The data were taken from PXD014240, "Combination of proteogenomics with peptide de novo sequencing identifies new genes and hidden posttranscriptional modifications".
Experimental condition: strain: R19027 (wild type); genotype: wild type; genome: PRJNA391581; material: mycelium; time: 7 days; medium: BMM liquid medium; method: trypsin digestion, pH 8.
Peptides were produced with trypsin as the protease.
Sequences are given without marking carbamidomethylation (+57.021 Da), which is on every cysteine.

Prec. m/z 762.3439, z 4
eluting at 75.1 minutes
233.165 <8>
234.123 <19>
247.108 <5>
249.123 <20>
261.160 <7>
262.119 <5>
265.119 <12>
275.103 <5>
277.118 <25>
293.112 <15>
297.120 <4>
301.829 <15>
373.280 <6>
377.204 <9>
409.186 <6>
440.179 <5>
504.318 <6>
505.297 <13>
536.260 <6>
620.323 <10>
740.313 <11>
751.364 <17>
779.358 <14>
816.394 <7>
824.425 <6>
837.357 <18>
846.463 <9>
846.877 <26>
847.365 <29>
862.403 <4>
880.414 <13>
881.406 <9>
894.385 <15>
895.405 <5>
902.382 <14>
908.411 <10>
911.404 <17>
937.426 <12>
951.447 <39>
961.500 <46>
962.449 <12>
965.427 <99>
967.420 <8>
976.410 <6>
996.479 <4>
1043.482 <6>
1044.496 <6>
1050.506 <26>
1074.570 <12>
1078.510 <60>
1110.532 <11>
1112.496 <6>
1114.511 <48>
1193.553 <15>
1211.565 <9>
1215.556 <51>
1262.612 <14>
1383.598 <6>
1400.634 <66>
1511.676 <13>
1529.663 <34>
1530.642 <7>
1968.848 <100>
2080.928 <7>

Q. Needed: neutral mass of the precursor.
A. Multiplying (m/z − 1.00728) by 4 gives a neutral mass of 3045.346 Da.

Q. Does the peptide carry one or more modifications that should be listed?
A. None to report.

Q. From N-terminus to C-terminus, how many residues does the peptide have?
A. A total of 26 residues.

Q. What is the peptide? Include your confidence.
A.
  GPPHFGWDAIFEYEGQTYAEMDKTEK (99%)

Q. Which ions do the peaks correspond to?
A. int IF-CO (233.165), b3-H2O (234.123), int TY-H2O (247.108), int FE-CO (249.123), int IF (261.160), int TY (265.119), int EY-H2O (275.103), int FE (277.118), int EY (293.112), y3 (377.204), int FEY (440.179), y4 (505.297), b5 (536.260), y5 (620.323), int PHFGWD (740.313), y6 (751.364), b7 (779.358), y14^2 (846.877), y7-H2O (862.403), y7 (880.414), b8 (894.385), y15-H2O^2 (902.382), y15^2 (911.404), a9 (937.426), y8 (951.447), b9 (965.427), b25^3 (967.420), y16-NH3^2 (976.410), b10 (1078.510), y9 (1114.511), y10 (1215.556), y12-NH3 (1383.598), y12 (1400.634), y13-H2O (1511.676), y13 (1529.663), y16 (1968.848)

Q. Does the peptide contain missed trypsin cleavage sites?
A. It contains 1, located after K23.